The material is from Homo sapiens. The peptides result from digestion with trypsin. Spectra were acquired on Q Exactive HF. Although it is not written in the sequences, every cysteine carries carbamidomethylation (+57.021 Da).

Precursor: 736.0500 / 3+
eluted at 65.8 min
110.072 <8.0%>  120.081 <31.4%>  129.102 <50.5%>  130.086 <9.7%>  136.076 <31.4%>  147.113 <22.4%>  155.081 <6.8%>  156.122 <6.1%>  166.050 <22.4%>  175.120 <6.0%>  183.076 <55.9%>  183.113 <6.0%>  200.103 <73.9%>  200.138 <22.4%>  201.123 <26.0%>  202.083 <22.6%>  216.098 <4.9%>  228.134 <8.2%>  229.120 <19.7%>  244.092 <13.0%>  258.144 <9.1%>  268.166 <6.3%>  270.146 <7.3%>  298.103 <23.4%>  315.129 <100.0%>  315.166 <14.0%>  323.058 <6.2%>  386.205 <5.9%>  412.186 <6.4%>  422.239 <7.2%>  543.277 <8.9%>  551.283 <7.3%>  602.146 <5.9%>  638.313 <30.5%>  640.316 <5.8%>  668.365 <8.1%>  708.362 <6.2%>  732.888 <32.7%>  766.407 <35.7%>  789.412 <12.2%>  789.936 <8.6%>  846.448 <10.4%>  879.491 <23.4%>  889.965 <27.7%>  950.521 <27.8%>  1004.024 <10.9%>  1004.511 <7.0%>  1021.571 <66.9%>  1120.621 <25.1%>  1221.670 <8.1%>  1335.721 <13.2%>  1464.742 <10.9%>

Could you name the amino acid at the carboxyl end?
Lysine [K].

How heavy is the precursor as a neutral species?
Multiplying (m/z − 1.00728) by 3 gives a neutral mass of 2205.128 Da.

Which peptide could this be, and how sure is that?
1. AQDLSNLENTVAALKSEFQK, probability 0.99

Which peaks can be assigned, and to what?
immonium F at 120.081 | y1-H2O at 129.102 | y1-NH3 at 130.086 | y1 at 147.113 | b2-NH3 at 183.076 | int(LS-H2O) at 183.113 | b2 at 200.103 | int(NL-CO) at 200.138 | int(LS) at 201.123 | int(SN) at 202.083 | int(NT) at 216.098 | int(NL) at 228.134 | int(DL) at 229.120 | int(QD) at 244.092 | y2-NH3 at 258.144 | b3-NH3 at 298.103 | b3 at 315.129 | int(LSN) at 315.166 | int(NTVA) at 386.205 | y3 at 422.239 | y4 at 551.283 | y5 at 638.313 | y12^2 at 668.365 | y13^2 at 732.888 | y6 at 766.407 | y15^2 at 846.448 | y7 at 879.491 | y16^2 at 889.965 | y8 at 950.521 | y18^2 at 1004.024 | y9 at 1021.571 | y10 at 1120.621 | y11 at 1221.670 | y12 at 1335.721

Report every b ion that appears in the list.
b2 and b3.